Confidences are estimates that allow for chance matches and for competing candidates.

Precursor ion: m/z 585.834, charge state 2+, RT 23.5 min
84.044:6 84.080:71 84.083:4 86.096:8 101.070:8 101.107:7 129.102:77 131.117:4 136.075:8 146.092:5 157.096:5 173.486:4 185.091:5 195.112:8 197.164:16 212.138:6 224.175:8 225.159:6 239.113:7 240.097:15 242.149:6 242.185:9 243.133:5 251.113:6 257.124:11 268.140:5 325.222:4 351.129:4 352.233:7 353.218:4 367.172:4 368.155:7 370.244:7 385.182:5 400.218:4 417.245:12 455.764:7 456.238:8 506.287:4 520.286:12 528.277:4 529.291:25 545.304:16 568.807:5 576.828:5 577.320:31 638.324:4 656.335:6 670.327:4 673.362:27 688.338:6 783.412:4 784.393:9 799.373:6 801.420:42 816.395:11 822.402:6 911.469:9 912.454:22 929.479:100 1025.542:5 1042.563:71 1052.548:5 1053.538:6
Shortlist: {"KLQQQQREL": 0.99}
Mods: none; Chemical formula: C49H87N17O16; Monoisotopic mass: 1169.6517 Da; Explained intensity: 67%; Cleavages seen: 8 of 8; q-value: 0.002; Protein: Pericentriolar material 1 protein (PCM1, Q15154); Residues: 738-746; Measured neutral mass: 1169.653 Da
Labelled peaks: 929.479 y7 | 1042.563 y8 | 84.080 K-NH3 immonium | 801.420 y6 | 577.320 precursor-NH3^2+ | 673.362 y5 | 912.454 y7-NH3 | 545.304 y4 | 520.286 b8^2+ | 417.245 y3 | 257.124 internal QQ | 784.393 y6-NH3 | 911.469 y7-H2O | 242.185 b2 | 224.175 b2-H2O | 101.070 Q immonium | 86.096 L/I immonium | 456.238 y7-H2O^2+ | 101.107 a1 | 352.233 b3-H2O | 455.764 b7^2+ | 370.244 b3 | 242.149 internal LQ | 84.044 E-H2O immonium | 656.335 y5-NH3 | 225.159 b2-NH3 | 576.828 precursor-H2O^2+ | 1025.542 y8-NH3 | 243.133 y2-H2O | 385.182 internal QQQ | 783.412 y6-H2O | 400.218 y3-NH3 | 353.218 b3-NH3 | 528.277 y4-NH3

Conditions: Taxon: Homo sapiens. The sample: run type: fraction series; strain: SK-N-MC expressing HLA-A*02:01; material: cells; health: Ewing sarcoma; treatment: interferon gamma; dose: 100 IU/mL; time: 24 h; extract: HLA class I peptides (bb7.2 immunoprecipitation); fraction: 10. Digestion protocol: none (no protease). Measured on Orbitrap Fusion (HCD).